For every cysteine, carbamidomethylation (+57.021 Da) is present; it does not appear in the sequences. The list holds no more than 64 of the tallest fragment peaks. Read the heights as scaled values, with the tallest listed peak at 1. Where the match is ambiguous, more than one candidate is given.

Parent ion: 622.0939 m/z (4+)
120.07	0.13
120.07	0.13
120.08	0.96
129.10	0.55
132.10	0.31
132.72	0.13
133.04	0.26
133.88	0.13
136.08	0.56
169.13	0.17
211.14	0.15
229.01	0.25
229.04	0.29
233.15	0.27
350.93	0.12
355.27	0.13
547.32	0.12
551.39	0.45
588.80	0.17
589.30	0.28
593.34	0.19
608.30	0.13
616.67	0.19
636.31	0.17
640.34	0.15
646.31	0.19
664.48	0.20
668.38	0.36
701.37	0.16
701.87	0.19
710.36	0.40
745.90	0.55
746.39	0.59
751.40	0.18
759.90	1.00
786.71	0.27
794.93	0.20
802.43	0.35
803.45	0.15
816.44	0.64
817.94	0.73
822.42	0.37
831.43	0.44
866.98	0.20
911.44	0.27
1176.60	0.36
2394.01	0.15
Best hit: KILPVLCGLTVDPEKSVRDQAF, probability 90%
PTMs: only the fixed ones
Matched intensity: 30%
Bond coverage: 8 of 21
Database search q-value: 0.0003
Organism: Homo sapiens
Measured neutral mass: 2484.346 Da
Annotation:
ion	m/z
F immonium	120.08
b5	551.39
y15²⁺	831.43
y7	822.42
y10	1176.60
y16²⁺	911.44
C(cam) immonium	133.04
b16-H2O²⁺	866.98
b6	664.48
y11²⁺	646.31
y10²⁺	588.80
y5	636.31
b3-H2O²⁺	169.13
b3	355.27

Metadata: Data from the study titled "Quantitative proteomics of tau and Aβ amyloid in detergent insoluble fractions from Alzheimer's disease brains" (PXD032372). Sample from Homo sapiens. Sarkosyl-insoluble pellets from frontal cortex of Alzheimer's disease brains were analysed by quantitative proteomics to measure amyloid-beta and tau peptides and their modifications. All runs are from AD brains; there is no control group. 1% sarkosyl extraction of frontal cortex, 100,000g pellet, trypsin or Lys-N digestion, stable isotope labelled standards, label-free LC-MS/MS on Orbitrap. Sample conditions: material: frontal cortex; clinical group: Alzheimer's disease. enzyme=Lys-N. Recorded with HCD fragmentation (instrument: Orbitrap Eclipse).